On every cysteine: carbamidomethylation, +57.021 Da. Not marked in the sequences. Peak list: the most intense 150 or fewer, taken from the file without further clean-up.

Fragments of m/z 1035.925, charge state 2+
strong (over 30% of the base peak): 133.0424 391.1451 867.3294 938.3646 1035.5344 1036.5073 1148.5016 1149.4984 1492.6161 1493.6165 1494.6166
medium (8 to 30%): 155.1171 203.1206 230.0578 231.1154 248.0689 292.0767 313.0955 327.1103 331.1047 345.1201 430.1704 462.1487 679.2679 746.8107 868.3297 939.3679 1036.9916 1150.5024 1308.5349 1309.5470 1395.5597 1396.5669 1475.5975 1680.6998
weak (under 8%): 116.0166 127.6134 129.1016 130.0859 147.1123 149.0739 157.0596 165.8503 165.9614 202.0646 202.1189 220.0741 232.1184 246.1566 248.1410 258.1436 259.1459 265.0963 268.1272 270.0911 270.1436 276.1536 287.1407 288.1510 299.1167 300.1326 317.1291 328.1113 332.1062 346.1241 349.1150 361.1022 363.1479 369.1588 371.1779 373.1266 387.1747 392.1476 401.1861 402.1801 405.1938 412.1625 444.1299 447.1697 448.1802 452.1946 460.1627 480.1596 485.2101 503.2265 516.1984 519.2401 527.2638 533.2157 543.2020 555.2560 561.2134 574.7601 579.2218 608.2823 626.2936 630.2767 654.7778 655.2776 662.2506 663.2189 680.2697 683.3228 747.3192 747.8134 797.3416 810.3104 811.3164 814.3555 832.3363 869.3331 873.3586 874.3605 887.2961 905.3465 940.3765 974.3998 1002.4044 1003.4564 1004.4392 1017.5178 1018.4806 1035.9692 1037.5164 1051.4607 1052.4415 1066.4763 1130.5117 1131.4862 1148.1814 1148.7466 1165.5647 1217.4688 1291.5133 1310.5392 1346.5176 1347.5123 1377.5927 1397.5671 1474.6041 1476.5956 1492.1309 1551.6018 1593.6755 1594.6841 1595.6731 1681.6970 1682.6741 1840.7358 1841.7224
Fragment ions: y1 = 147.1123; y2 = 276.1536; y3 = 405.1938; y4 = 519.2401; y5 = 679.2679; y6 = 810.3104; y7 = 867.3294; y8 = 938.3646; y9 = 1051.4607; y10 = 1148.5016; y10++ = 574.7601; y11 = 1308.5349; y11++ = 654.7778; y12 = 1395.5597; y13 = 1492.6161; y13++ = 746.8107; y14 = 1593.6755; y14++ = 797.3416; y15 = 1680.6998; y16 = 1840.7358; b2 = 231.1154; b3 = 391.1451; b5 = 579.2218; y1-H2O = 129.1016; y1-NH3 = 130.0859; y2-H2O = 258.1436; y5-NH3 = 662.2506; y10-NH3 = 1131.4862; y11-NH3 = 1291.5133; y13-H2O = 1474.6041; y13-NH3 = 1475.5975; y15-NH3++ = 832.3363; b4-H2O = 460.1627; b5-H2O = 561.2134; a2 = 203.1206; a3 = 363.1479; int(CS-CO) = 220.0741; int(CS-H2O) = 230.0578; int(CS) = 248.0689; int(MC) = 292.0767; int(PSC-H2O) = 327.1103; int(CST-H2O) = 331.1047; int(PSC) = 345.1201; int(CST) = 349.1150; int(MCST) = 480.1596; int(PSCPI) = 555.2560; int(PSCPIA) = 626.2936; imm(C(cam)) = 133.0424; b2 isotope = 232.1184; int(PSC-H2O) isotope = 328.1113; int(CST-H2O) isotope = 332.1062; int(PSC) isotope = 346.1241; b3 isotope = 392.1476; y11++ isotope = 655.2776; y5 isotope = 680.2697; y13++ isotope = 747.3192; y6 isotope = 811.3164; y7 isotope = 868.3297; y7 2nd isotope = 869.3331; y8 isotope = 939.3679; y8 2nd isotope = 940.3765; y10 isotope = 1149.4984; y10 2nd isotope = 1150.5024; y11 isotope = 1309.5470; y11 2nd isotope = 1310.5392; y12 isotope = 1396.5669; y12 2nd isotope = 1397.5671; y13-NH3 isotope = 1476.5956; y13 isotope = 1493.6165; y13 2nd isotope = 1494.6166; y14 isotope = 1594.6841; y15 isotope = 1681.6970
What it could be:
1. VMCSTPSCPIAGMCNEEK - very high
Explained intensity: 72%; Bond coverage: 16 of 17; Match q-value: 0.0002; Precursor neutral mass: 2069.835 Da; Order taken from the database: V1-M2

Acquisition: Sample conditions: organism: human gut metagenome; material: feces (ex vivo cultured gut microbiota). Digestion was done with trypsin. Spectra were acquired by HCD fragmentation; the instrument was Orbitrap Exploris 480.